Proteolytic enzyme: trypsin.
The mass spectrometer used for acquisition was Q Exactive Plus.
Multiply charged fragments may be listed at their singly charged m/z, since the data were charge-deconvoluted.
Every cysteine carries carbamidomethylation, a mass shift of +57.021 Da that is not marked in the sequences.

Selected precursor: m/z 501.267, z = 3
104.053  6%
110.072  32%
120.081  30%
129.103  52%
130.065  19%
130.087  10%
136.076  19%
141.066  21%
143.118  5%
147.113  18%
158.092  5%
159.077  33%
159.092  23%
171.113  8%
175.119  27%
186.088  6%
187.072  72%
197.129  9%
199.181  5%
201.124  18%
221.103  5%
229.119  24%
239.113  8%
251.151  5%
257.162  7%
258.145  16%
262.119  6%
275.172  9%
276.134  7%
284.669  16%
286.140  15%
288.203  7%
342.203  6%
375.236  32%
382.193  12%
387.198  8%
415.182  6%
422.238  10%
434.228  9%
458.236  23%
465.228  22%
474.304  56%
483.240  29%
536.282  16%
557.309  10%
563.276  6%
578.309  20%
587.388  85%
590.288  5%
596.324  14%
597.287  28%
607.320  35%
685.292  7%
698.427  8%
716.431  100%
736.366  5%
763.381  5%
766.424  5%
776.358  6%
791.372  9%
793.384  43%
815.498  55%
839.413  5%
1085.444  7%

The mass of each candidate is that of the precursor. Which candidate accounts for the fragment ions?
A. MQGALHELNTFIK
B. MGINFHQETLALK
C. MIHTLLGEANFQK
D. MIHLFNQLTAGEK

C. Totals of matched b and y ions: 1 for A, 1 for B, 11 for C and 2 for D.

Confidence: confident
Fragment annotation:
* 104.053 = imm M
* 110.072 = imm H
* 120.081 = imm F
* 129.103 = y1-H2O
* 130.087 = y1-NH3
* 147.113 = y1
* 257.162 = y2-H2O
* 258.145 = y2-NH3
* 275.172 = y2
* 382.193 = b3
* 422.238 = y3
* 465.228 = b4-H2O
* 483.240 = b4
* 536.282 = y4
* 578.309 = b5-H2O
* 590.288 = y5-NH3
* 596.324 = b5
* 607.320 = y5
* 736.366 = y6
* 766.424 = b7
* 776.358 = y7-NH3
* 793.384 = y7